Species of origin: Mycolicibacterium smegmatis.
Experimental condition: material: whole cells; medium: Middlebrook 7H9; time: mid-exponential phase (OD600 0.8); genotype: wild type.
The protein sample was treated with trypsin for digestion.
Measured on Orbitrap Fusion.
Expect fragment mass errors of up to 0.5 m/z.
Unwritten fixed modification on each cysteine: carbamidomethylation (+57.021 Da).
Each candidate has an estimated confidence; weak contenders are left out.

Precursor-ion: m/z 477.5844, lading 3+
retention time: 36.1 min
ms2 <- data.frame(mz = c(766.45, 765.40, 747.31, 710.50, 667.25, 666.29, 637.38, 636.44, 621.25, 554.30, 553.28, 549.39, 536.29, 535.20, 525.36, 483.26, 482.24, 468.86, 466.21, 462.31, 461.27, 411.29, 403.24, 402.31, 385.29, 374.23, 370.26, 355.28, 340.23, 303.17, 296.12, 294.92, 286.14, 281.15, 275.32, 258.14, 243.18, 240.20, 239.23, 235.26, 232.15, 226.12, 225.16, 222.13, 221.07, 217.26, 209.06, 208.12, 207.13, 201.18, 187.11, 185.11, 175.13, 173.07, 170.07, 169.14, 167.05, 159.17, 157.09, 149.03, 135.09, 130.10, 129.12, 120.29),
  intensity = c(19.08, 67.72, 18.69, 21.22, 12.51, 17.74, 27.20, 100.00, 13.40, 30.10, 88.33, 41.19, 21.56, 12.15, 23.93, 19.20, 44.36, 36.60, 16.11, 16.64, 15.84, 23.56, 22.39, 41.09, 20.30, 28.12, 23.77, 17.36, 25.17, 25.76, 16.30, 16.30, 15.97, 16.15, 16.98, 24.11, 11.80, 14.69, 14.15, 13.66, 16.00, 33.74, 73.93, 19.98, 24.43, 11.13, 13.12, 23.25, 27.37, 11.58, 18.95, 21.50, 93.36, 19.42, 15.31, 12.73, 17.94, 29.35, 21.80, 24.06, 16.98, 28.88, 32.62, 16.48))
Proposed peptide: SHDAAALESFVKR
Confidence in the match: very strong
Other possibilities: none in contention
Modified residues: none | Formula: C62H99N19O20 | Calculated monoisotopic mass: 1429.7314 Da | Error: -0.0 ppm | Explained intensity: 48% | Cleavages seen: 11 of 12 | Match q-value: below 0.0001 | Protein: Steroid Delta-isomerase (MSMEI_5120, I7GF19) | Taxon: Mycolicibacterium smegmatis | Residues the ladder does not order: S1-H2
Ion assignments: y(1) (175.13) | b(2)-H2O (207.13) | b(2) (225.16) | y(4)++ (275.32) | y(2) (303.17) | b(3) (340.23) | y(3)-NH3 (385.29) | y(3) (402.31) | b(4) (411.29) | b(5) (482.24) | b(5) isotope (483.26) | y(4) (549.39) | b(6) (553.28) | b(6) isotope (554.30) | y(5) (636.44) | y(5) isotope (637.38) | b(7) (666.29) | y(6) (765.40) | y(6) isotope (766.45)